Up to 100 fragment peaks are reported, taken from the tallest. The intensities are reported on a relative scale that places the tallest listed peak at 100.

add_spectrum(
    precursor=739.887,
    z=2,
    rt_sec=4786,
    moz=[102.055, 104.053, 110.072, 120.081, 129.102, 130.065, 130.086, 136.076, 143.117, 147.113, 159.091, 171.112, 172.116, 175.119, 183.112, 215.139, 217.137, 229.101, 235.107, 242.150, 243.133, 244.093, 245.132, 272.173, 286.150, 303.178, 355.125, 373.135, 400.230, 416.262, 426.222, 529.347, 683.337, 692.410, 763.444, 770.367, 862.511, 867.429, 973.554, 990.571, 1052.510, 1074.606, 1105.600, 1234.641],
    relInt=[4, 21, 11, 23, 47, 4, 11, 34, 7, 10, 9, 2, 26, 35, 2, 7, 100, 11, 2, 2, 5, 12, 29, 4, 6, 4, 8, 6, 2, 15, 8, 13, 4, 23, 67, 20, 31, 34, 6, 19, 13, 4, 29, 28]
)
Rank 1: MLEDQVAYLLQR [99%]
Calculated monoisotopic mass: 1477.7599 Da; Share of listed intensity explained: 68%; Bonds covered: 10 of 11; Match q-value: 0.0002; Measured neutral mass: 1477.759 Da
Peak identities: y(1) +R at 175.12; y(2) +Q at 303.18; y(3) +L at 416.26; y(4) +L at 529.35; y(5) +Y at 692.41; y(6) +A at 763.44; y(7) +V at 862.51; y(8) +Q at 990.57; y(9) +D at 1105.60; y(10) +E at 1234.64; b(2) +ML at 245.13; y(2)-NH3 at 286.15; y(8)-NH3 at 973.55; a(2) at 217.14; int. VA-CO at 143.12; int. VA at 171.11; int. LE-CO at 215.14; int. AY at 235.11; int. LQ at 242.15; int. LE at 243.13; int. DQ at 244.09; int. EDQ-H2O at 355.13; int. EDQ at 373.14; immonium E at 102.06; immonium M at 104.05; immonium Y at 136.08

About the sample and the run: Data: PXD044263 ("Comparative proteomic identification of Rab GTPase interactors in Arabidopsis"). The sample was obtained from Arabidopsis thaliana. Sample details: strain: Col-0; material: roots; treatment: naphthyl acetic acid; dose: 5 µM; time: 3 days after treatment (17 days growth); medium: 0.3x Murashige and Skoog, 1% sucrose, liquid; extract: anti-GFP co-immunoprecipitation of crosslinked microsomes. Proteolytic enzyme: trypsin. The mass spectrometer was Q Exactive.